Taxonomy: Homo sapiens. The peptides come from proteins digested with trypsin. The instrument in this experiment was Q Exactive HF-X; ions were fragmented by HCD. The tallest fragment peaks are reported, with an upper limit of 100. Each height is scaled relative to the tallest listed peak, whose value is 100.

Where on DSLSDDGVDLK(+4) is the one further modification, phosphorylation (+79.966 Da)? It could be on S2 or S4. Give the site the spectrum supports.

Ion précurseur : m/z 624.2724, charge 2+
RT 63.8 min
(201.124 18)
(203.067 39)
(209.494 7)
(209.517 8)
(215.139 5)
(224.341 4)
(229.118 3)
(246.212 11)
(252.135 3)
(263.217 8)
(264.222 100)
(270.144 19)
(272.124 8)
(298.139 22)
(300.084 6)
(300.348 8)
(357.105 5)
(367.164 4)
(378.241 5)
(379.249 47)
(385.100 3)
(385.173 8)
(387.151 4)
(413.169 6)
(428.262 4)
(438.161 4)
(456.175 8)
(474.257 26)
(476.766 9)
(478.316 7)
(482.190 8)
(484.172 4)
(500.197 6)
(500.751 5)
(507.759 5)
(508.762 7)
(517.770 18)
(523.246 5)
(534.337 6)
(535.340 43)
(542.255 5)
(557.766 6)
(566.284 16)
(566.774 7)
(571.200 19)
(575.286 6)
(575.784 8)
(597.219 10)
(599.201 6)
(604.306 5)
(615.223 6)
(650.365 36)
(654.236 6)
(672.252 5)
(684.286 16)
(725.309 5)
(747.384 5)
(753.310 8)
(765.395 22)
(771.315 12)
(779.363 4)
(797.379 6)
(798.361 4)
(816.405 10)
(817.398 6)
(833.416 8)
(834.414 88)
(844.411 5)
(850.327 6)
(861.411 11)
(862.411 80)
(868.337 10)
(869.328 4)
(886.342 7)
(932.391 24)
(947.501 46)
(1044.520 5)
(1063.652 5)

The site is S4, and the peptide is written DSLS(ph)DDGVDLK(+4). Modification at S4 explains b2 at 203.067, y9++ at 523.246 and y8 at 932.391; modification at S2 does not.

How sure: 0.99
Identified fragments: internal SL (201.124); b2 (203.067); internal DL (229.118); y2-H2O (246.212); y2 (264.222); internal DGV (272.124); b3-H2O (298.139); y3 (379.249); b4-H3PO4 (385.173); internal DDGV (387.151); y9-H3PO4++ (474.257); y4 (478.316); b5-H3PO4 (500.197); y10-H3PO4++ (517.770); y9++ (523.246); y5 (535.340); p-H3PO4++ (575.286); p-H3PO4++ isotope (575.784); b6-H3PO4 (615.223); y6 (650.365); b7-H3PO4 (672.252); y7-H2O (747.384); y7 (765.395); b8-H3PO4 (771.315); y8-H3PO4 (834.414); b9-H3PO4 (886.342); y8 (932.391); y9-H3PO4 (947.501)